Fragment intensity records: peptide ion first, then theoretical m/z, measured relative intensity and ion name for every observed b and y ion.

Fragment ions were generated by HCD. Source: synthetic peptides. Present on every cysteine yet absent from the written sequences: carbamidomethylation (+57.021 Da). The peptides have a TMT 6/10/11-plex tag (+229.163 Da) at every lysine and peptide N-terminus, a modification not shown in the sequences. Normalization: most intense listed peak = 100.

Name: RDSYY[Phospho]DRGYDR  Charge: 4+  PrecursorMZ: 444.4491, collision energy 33
175.119 46 y1
193.639 3 b1^2
251.153 31 b2^2
290.146 8 y2
294.669 7 b3^2
333.670 100 y5^2
376.200 15 b4^2
391.183 20 y6^2
422.522 9 b7^3
497.715 25 b5^2
510.231 29 y4
512.698 25 y7^2
534.226 25 b10^3
555.229 54 b6^2
594.229 13 y8^2
637.746 10 y9^2

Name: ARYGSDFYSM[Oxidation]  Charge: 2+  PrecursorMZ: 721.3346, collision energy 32
166.053 14 y1
253.085 19 y2
301.207 1 b1
382.716 1 b5^2
416.149 2 y3
440.230 100 b6^2
457.308 3 b2
513.764 22 b7^2
595.296 32 b8^2
638.812 25 b9^2
764.425 2 b5
879.452 31 b6
1026.521 15 b7
1189.584 9 b8
1276.616 3 b9

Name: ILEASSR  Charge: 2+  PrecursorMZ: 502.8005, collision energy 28
175.119 65 y1
262.151 7 y2
343.254 65 b1
349.183 5 y3
420.220 100 y4
456.338 23 b2
549.263 16 y5
585.381 88 b3
656.418 35 b4
662.347 51 y6
743.450 33 b5
830.482 25 b6

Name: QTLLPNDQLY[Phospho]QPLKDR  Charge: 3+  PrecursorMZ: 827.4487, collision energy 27
175.119 56 y1
290.146 13 y2
324.206 29 y3^2
358.229 25 b1
429.274 39 y5^2
459.276 14 b2
493.303 21 y6^2
572.361 26 b3
614.818 8 y7^2
647.404 6 y3
671.360 11 y8^2
685.445 100 b4
735.389 37 y9^2
792.903 10 y10^2
857.541 15 y5
898.451 71 y12^2
954.993 16 y13^2
1011.567 46 b7
1062.059 18 y15^2
1096.100 6 b14^2
1139.626 5 b8
1153.614 43 b15^2
1228.629 11 y7

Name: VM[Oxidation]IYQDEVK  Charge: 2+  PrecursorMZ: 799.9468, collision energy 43
329.239 100 b1
376.276 59 y1
475.344 25 y2
476.274 17 b2
589.358 4 b3
604.387 26 y3
719.414 10 y4
752.421 1 b4
847.472 4 y5
1010.536 6 y6
1123.620 1 y7

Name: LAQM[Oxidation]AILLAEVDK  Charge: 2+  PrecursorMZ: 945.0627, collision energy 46
343.254 100 b1
376.276 94 y1
414.291 81 b2
491.303 24 y2
542.350 81 b3
590.371 19 y3
689.385 9 b4
719.414 11 y4
760.422 10 b5
790.451 16 y5
873.507 4 b6
903.535 9 y6
986.591 2 b7
1016.619 5 y7
1129.703 2 y8
1200.740 1 y9